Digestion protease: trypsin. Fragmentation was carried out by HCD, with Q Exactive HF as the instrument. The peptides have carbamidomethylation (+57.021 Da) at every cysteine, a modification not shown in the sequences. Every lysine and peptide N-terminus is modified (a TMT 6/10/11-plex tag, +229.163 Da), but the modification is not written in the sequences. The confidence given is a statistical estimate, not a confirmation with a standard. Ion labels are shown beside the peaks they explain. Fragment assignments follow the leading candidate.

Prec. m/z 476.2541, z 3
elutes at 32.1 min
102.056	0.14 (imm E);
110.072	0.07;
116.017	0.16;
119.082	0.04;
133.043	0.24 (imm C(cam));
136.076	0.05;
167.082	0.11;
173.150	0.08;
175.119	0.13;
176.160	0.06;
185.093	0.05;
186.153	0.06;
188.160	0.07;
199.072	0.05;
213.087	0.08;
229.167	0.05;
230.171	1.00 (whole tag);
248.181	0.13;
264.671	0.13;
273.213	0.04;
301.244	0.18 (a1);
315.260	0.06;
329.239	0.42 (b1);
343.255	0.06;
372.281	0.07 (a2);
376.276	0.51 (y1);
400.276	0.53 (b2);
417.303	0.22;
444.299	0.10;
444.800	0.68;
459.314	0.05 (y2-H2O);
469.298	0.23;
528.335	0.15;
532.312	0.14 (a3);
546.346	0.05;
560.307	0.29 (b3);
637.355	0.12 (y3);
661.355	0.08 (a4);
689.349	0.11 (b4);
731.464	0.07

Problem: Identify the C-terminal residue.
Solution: K, lysine.

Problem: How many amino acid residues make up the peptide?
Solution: 8 residues.

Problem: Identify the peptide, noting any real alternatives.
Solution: VACETCTK
Confidence: 99%

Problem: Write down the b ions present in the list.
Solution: b1, b2, b3 and b4.

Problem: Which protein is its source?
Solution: methionine adenosyltransferase (EHUX00137_LOCUS9426, A0A7S3RXC4), residues 71 to 78 (not unique: other genes encoding it, 3).

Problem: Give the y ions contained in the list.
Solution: y1 and y3.

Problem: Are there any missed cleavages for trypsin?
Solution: Zero missed sites.